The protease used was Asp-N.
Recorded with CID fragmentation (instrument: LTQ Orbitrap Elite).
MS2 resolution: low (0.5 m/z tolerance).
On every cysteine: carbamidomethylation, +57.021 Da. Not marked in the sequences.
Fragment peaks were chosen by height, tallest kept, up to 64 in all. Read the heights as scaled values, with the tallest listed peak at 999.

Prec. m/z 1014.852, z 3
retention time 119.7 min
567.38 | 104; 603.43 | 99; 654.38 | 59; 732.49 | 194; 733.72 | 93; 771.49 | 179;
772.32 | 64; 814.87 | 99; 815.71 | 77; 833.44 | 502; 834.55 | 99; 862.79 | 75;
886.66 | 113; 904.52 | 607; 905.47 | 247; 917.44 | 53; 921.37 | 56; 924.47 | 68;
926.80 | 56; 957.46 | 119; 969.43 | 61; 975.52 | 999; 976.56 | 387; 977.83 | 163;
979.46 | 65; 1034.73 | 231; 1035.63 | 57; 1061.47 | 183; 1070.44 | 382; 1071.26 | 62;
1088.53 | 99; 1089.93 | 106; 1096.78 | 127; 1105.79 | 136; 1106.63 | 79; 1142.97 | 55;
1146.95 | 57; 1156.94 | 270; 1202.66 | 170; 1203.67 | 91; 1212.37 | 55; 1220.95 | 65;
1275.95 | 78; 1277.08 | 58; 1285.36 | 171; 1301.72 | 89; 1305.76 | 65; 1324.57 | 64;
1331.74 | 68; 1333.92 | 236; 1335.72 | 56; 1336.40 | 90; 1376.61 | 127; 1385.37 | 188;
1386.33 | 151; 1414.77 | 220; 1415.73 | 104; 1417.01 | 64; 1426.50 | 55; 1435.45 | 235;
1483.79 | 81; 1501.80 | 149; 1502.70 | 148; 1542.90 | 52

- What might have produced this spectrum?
  DYVGGPEYAHVLLSPLENLAATEETVVR, 99%

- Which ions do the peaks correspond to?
  y5	603.43
y6	732.49
y14++	771.49
y15++	814.87
y7	833.44
y7 isotope	834.55
y8	904.52
y8 isotope	905.47
a9	924.47
y9-H2O	957.46
y9	975.52
y9 isotope	976.56
y18++	977.83
b19++	1034.73
b20++	1070.44
y10	1088.53
b21-H2O++	1096.78
b21++	1105.79
y11	1202.66
y11 isotope	1203.67
b24++	1285.36
b12	1301.72
y12	1331.74
b25++	1335.72
b26++	1385.37
b13	1414.77
b13 isotope	1415.73
b14-H2O	1483.79
b14	1501.80
b14 isotope	1502.70

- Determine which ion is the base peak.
  m/z: 975.52 | Ion: y9 | Description: the last 9 residues (AATEETVVR), charge 1+